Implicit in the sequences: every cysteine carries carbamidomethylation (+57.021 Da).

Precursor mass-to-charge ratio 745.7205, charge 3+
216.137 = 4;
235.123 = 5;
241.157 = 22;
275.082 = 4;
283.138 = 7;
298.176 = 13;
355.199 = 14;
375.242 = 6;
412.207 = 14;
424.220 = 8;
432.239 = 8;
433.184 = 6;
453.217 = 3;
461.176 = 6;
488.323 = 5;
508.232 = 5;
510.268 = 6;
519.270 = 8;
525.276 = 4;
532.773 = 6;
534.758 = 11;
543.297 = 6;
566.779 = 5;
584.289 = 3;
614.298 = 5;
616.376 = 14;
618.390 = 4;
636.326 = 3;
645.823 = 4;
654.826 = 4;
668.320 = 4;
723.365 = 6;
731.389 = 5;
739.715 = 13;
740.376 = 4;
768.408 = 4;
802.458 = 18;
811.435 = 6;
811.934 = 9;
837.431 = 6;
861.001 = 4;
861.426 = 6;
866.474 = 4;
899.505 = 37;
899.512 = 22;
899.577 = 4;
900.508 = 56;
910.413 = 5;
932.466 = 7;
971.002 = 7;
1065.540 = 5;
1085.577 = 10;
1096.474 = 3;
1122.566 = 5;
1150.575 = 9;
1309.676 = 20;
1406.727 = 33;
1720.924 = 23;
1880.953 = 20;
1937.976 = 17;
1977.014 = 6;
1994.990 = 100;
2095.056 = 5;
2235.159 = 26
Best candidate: [Formyl]-IVGGCVSKPHSWPWQISLR (good)
Mods: formylation on the N-terminus
Formula: C102H155N29O26S
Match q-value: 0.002
Assigned peaks: 241.157 is b2; 275.082 is int. GGC; 298.176 is b3; 355.199 is b4; 375.242 is y3; 488.323 is y4; 508.232 is int. PHSW; 543.297 is y8^2+; 566.779 is b11-H2O^2+; 614.298 is b6; 616.376 is y5; 739.715 is precursor-H2O^3+; 802.458 is y6; 811.435 is y13^2+; 811.934 is y13^2+ M+1; 899.512 is y7; 932.466 is y15-NH3^2+; 1085.577 is y8; 1122.566 is a11; 1150.575 is b11; 1309.676 is y10; 1406.727 is y11; 1720.924 is y14; 1880.953 is y15; 1937.976 is y16; 1977.014 is y17-H2O; 1994.990 is y17; 2235.159 is precursor

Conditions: Sample details: extract: PBS wash with protease inhibitors. Peptides were produced with trypsin as the protease. Instrument: timsTOF Pro.